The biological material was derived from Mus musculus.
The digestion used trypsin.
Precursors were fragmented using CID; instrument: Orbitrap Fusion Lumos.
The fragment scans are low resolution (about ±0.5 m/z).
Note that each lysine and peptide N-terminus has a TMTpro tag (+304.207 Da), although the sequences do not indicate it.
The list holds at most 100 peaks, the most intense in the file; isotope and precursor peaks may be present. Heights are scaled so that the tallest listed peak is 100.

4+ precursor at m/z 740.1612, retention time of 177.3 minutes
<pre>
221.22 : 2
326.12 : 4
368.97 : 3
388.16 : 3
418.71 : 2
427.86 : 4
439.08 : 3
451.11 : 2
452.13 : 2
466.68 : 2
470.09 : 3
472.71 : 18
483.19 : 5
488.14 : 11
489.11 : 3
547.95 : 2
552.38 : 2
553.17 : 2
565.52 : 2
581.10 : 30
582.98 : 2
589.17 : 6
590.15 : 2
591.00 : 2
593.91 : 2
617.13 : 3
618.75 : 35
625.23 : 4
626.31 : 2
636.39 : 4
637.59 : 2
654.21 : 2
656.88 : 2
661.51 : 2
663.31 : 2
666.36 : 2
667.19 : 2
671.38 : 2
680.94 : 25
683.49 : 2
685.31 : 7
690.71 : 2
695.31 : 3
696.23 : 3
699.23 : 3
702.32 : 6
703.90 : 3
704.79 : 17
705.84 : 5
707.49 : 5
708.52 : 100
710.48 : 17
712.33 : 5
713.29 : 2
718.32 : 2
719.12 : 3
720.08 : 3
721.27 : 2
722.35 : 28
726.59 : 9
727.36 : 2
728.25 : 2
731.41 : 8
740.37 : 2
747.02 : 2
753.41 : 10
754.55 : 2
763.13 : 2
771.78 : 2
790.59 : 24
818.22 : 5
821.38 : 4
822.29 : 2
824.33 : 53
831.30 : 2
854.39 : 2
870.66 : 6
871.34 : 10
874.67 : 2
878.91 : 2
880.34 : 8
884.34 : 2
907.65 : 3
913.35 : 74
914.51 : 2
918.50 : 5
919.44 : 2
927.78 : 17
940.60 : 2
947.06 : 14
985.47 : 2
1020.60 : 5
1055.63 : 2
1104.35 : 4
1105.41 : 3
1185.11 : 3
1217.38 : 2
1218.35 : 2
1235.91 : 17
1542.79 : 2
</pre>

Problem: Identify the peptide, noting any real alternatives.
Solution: TFTVTEKPEVIDASELTPAVTT (99%)

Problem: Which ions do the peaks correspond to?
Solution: 221.22: y2, 488.14: y5, 489.11: y5 13C, 553.17: b2, 589.17: y6, 590.15: y6 13C, 636.39: b3-H2O, 637.59: b3-H2O 13C, 702.32: y7, 708.52: b7++, 753.41: b4, 754.55: b4 13C, 821.38: b9++, 831.30: y8, 871.34: b10++, 927.78: b11++, 1020.60: b13++, 1104.35: y11, 1105.41: y11 13C, 1185.11: b16++, 1235.91: b17++

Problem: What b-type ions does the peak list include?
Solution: b2, b4, b7, b9, b10, b11, b13, b16 and b17.

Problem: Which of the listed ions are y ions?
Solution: y2, y5, y6, y7, y8 and y11.

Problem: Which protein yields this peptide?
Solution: Immunoglobulin G-binding protein G (spg, P06654, Streptococcus sp.), residues 277 to 298.